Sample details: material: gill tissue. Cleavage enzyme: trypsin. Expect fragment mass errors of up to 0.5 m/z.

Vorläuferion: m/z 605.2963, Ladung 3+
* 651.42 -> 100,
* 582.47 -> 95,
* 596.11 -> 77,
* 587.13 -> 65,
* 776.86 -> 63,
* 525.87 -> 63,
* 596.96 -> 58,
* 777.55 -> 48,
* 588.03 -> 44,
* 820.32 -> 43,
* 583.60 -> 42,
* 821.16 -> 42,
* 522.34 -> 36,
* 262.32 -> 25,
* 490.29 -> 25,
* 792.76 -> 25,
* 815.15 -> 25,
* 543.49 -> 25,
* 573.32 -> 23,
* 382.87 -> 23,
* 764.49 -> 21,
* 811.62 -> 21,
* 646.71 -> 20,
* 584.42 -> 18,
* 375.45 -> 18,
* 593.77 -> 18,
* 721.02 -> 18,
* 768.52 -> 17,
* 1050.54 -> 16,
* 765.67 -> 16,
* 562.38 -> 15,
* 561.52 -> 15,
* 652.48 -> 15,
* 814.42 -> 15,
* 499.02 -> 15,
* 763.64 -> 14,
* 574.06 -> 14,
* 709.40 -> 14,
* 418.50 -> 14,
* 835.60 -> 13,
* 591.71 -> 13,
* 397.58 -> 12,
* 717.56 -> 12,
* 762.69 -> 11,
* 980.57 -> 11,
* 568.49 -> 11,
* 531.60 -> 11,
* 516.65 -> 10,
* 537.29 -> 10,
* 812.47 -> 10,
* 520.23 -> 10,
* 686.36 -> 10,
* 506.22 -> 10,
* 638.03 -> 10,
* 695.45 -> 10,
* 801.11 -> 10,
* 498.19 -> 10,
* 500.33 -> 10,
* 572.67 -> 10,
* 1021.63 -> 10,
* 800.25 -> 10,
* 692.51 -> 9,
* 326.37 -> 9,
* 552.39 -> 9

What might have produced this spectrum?
1. GEPSHAITADALEM(ox)LSR	very high

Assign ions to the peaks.
  262.32 y(2)+
  326.37 y(5)++
  375.45 y(3)+
  397.58 b(8)++
  418.50 y(7)++
  490.29 b(10)++ or b(5)-H2O+
  522.34 y(4)+
  525.87 b(11)++
  582.47 b(12)++
  638.03 b(13)-H2O++
  651.42 y(5)+
  652.48 y(5)+ 13C
  692.51 b(7)+
  764.49 y(6)+
  776.86 b(15)++
  811.62 b(16)-H2O++
  814.42 y(15)++
  820.32 b(16)++
  835.60 y(7)+
  1021.63 y(9)+
  1050.54 b(11)+